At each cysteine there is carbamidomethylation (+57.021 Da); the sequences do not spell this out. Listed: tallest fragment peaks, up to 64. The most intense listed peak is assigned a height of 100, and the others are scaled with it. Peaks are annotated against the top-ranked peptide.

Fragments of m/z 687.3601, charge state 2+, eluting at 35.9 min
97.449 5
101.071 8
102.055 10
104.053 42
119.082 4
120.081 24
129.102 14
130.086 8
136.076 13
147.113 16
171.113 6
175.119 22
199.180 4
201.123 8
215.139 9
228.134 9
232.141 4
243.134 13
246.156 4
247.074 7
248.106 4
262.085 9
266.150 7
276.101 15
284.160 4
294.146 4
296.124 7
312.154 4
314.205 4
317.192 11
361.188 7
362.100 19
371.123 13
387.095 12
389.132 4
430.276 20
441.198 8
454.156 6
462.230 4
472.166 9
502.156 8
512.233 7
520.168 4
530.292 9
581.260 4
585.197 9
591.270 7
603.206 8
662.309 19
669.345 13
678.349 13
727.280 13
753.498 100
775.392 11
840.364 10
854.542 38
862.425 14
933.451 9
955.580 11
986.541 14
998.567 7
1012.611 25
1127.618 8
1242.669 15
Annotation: y1+ (175.119), y2+ (246.156), y3+ (317.192), y4+ (430.276), y7+ (753.498), y8+ (854.542), y9+ (955.580), y10+ (1012.611), y12+ (1242.669), b2+ (247.074), b3+ (362.100), b5+ (520.168), b5-H2O+ (502.156), b6-H2O+ (603.206), prec-H2O++ (678.349), internal-N(+0.98)DGT (389.132), Imm-M (104.053)
Proposed sequence: MN(+0.98)DGTTPLILAAR (0.99)
Error: +2.6 ppm; Explained intensity: 45%; Cleavages seen: 10 of 12; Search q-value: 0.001; Residues the ladder does not order: P7-I9

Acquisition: Taxonomy: Homo sapiens. The study asks which vesicles human TRIM72 binds when it is overexpressed in cells. Strep-tagged human TRIM72 was expressed in HEK293T cells and affinity purified, and the microvesicle-containing size exclusion fraction was profiled by proteomics, followed by gene ontology analysis. There is one run and no group comparison. Sample conditions: strain: HEK293T; material: TRIM72-bound microvesicle fraction (size exclusion chromatography); genotype: overexpression of 2xStrep-tagged human TRIM72; time: 48 h after transfection; extract: streptactin affinity purification and size exclusion fraction, FASP digest. The protease here was trypsin. Mass spectrometer: Q Exactive. Fragmentation method: HCD.